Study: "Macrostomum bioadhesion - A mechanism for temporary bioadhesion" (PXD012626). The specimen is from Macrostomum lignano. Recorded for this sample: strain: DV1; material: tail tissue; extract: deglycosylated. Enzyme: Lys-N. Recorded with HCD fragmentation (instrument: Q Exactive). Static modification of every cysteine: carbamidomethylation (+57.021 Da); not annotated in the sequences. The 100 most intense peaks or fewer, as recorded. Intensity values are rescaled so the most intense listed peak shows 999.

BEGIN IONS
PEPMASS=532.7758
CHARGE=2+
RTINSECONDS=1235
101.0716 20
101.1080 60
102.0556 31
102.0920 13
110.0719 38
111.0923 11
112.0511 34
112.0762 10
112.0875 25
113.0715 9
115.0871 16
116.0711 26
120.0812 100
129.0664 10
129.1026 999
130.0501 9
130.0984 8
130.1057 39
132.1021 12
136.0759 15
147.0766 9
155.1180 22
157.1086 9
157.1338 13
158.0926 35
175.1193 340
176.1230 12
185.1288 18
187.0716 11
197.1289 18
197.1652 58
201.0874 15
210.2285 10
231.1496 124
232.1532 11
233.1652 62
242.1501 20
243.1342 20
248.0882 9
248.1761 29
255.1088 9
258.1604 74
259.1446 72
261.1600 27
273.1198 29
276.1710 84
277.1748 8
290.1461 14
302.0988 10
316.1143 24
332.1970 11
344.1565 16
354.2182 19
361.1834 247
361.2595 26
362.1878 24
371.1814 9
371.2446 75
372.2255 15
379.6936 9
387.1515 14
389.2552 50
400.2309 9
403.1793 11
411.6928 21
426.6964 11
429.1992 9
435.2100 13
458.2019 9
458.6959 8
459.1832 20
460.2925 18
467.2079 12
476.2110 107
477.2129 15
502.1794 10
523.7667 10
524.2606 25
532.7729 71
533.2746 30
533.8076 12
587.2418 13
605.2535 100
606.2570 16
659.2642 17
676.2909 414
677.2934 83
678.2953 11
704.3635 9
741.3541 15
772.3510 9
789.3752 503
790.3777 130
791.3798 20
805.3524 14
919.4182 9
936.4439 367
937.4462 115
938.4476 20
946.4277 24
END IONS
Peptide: KFIAEDADR
Confidence: secure, 99%
Molecular formula: C46H73N13O16
Precursor error: +6.8 ppm
Bonds covered: 8 of 8
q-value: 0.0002
Stretches of unproven order: none
Annotated peaks: a1 = 101.11, imm E = 102.06, imm R-NH3 = 112.09, imm F = 120.08, y1-H2O = 157.11, IA-CO internal = 157.13, y1-NH3 = 158.09, y1 = 175.12, y1 isotope = 176.12, IA internal = 185.13, DA internal = 187.07, AE internal = 201.09, FI-CO internal = 233.17, a2 = 248.18, b2-H2O = 258.16, b2-NH3 = 259.14, FI internal = 261.16, y2-NH3 = 273.12, b2 = 276.17, b2 isotope = 277.17, y2 = 290.15, DAD internal = 302.10, AED internal = 316.11, FIA internal = 332.20, y3-NH3 = 344.16, y3 = 361.18, a3 = 361.26, y3 isotope = 362.19, b3-H2O = 371.24, b3-NH3 = 372.23, b7-NH3++ = 379.69, AEDA internal = 387.15, b3 = 389.26, IAED internal = 429.20, y4-H2O = 458.20, y4-NH3 = 459.18, b4 = 460.29, y4 = 476.21, y4 isotope = 477.21, precursor-H2O++ = 523.77, precursor-NH3++ = 524.26, precursor++ = 532.77, precursor++ isotope = 533.27, y5-H2O = 587.24, y5 = 605.25, y5 isotope = 606.26, y6-NH3 = 659.26, y6 = 676.29, y6 isotope = 677.29, y6 2nd isotope = 678.30, b6 = 704.36, y7-NH3 = 772.35, y7 = 789.38, y7 isotope = 790.38, y7 2nd isotope = 791.38, y8-NH3 = 919.42, y8 = 936.44, y8 isotope = 937.45, y8 2nd isotope = 938.45